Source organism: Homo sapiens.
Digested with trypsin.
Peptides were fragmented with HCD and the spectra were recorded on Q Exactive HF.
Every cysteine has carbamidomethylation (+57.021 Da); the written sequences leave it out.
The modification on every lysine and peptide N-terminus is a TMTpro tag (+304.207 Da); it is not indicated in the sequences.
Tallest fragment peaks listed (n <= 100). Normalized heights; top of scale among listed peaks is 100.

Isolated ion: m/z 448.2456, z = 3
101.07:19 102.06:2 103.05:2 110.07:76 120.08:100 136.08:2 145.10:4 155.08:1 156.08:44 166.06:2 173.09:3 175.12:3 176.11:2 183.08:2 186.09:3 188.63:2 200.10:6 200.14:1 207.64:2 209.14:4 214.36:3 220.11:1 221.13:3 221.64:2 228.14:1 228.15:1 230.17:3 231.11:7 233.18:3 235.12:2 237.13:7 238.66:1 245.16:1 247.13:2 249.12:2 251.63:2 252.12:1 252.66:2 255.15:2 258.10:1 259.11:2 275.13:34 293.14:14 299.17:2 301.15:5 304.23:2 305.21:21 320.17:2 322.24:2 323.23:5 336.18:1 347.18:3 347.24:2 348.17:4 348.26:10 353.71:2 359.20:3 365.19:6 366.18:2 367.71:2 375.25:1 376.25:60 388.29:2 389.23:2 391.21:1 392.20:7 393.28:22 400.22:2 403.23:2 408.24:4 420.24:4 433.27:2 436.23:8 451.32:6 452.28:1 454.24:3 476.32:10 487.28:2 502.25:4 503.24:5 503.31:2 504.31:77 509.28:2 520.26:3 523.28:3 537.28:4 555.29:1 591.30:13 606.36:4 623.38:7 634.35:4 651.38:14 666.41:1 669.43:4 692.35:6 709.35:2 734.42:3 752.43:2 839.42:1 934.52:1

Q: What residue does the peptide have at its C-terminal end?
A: Histidine, i.e. H.

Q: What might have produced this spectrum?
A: AQFTAQVHH [99%]

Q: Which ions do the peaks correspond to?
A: 101.07 (immonium Q) | 110.07 (immonium H) | 120.08 (immonium F) | 145.10 (internal TA-CO) | 155.08 (internal TA-H2O) | 156.08 (y1) | 173.09 (internal TA) | 200.10 (internal AQ) | 200.14 (internal QV-CO) | 209.14 (internal VH-CO) | 221.13 (internal FT-CO) | 228.14 (internal QV) | 231.11 (internal FT-H2O) | 237.13 (internal VH) | 249.12 (internal FT) | 252.12 (y4-NH3^2+) | 275.13 (y2-H2O) | 293.14 (y2) | 299.17 (internal AQV) | 301.15 (internal TAQ) | 305.21 (intact tag) | 348.26 (a1) | 365.19 (internal QVH) | 376.25 (b1) | 392.20 (y3) | 400.22 (internal TAQV) | 436.23 (internal AQVH) | 476.32 (a2) | 487.28 (b2-NH3) | 502.25 (y4-H2O) | 503.24 (y4-NH3) | 504.31 (b2) | 520.26 (y4) | 591.30 (y5) | 623.38 (a3) | 634.35 (b3-NH3) | 651.38 (b3) | 692.35 (y6) | 734.42 (b4-H2O) | 752.43 (b4) | 839.42 (y7)

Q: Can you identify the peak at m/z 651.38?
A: The peak at m/z 651.38 is the ion b3, which here means the first 3 residues (AQF), charge 1+.

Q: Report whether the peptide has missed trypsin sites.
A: No missed cleavages.